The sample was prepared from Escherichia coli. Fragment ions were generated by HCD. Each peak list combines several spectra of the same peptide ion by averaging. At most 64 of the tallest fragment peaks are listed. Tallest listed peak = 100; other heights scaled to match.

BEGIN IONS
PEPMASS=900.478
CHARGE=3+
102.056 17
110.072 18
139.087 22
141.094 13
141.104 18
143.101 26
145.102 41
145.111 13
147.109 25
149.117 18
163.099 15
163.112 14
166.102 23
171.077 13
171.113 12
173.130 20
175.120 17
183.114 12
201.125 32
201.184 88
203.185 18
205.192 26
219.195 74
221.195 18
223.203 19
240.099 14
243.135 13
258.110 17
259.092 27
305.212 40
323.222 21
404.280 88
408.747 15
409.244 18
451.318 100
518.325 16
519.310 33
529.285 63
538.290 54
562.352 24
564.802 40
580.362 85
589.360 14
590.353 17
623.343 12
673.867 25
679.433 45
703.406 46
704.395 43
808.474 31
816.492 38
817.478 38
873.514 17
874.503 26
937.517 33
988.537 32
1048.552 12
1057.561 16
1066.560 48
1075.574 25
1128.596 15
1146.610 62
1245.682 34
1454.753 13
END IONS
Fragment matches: [(451.32, "y(1)+"), (580.36, "y(2)+"), (679.43, "y(3)+"), (808.47, "y(4)+"), (937.52, "y(5)+"), (1066.56, "y(6)+"), (1454.75, "y(10)+"), (404.28, "b(1)+"), (518.33, "b(2)+"), (589.36, "b(3)+"), (703.41, "b(4)+"), (816.49, "b(5)+"), (873.51, "b(6)+"), (988.54, "b(7)+"), (1075.57, "b(8)+"), (1146.61, "b(9)+"), (1245.68, "b(10)+"), (562.35, "y(2)-H2O+"), (1048.55, "y(6)-H2O+"), (1057.56, "b(8)-H2O+"), (1128.60, "b(9)-H2O+"), (171.11, "int IG"), (173.13, "int VT-CO"), (183.11, "int VT-H2O"), (201.13, "int VT"), (243.14, "int IE"), (259.09, "int EE"), (102.06, "immonium E"), (305.21, "whole tag")]
Peptide: [+304.2054]-VNANIGN[+0.9840]SAVTSSIEEEVEK[+304.2054]
How sure: 55%
Lower-ranked matches: [+304.2054]-VNAN[+0.9840]IGNSAVTSSIEEEVEK[+304.2054] (25%); [+304.2054]-VN[+0.9840]ANIGNSAVTSSIEEEVEK[+304.2054] (20%)
Taxon: Escherichia coli